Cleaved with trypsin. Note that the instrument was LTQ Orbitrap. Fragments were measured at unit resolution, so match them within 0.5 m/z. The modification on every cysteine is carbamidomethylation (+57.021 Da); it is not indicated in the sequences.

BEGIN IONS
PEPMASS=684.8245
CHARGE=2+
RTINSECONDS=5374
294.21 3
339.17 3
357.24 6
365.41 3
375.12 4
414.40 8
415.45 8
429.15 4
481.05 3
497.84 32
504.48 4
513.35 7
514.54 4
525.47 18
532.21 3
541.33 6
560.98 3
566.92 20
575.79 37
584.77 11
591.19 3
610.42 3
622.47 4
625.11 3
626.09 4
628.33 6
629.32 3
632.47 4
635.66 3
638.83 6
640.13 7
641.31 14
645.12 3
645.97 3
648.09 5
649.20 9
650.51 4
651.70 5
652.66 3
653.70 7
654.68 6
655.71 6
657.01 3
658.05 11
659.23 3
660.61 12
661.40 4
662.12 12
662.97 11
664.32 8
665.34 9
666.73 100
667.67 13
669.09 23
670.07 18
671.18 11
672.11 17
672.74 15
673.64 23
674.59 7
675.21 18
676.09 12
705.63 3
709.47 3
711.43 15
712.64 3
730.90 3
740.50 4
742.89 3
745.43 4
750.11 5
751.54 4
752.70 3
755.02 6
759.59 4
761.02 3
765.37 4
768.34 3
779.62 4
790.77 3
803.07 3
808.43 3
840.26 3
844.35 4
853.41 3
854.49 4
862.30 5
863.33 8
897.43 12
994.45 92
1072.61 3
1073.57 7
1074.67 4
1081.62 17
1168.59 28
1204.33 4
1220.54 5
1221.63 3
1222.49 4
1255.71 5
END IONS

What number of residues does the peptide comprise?
Residue count: 11.

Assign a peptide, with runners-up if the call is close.
ISSSPWWCFAK - 0.99

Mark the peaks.
b4-H2O 357.24
y3 365.41
b4 375.12
y7++ 497.84
y4 525.47
y9-H2O++ 575.79
y9++ 584.77
y5 711.43
b7 844.35
y6 897.43
y7 994.45
y8 1081.62
y9 1168.59
b10 1222.49
y10 1255.71

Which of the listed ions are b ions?
b4, b7 and b10.

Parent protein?
Ribosome quality control complex subunit 2 (RQC2, Q12532), residues 653 to 663.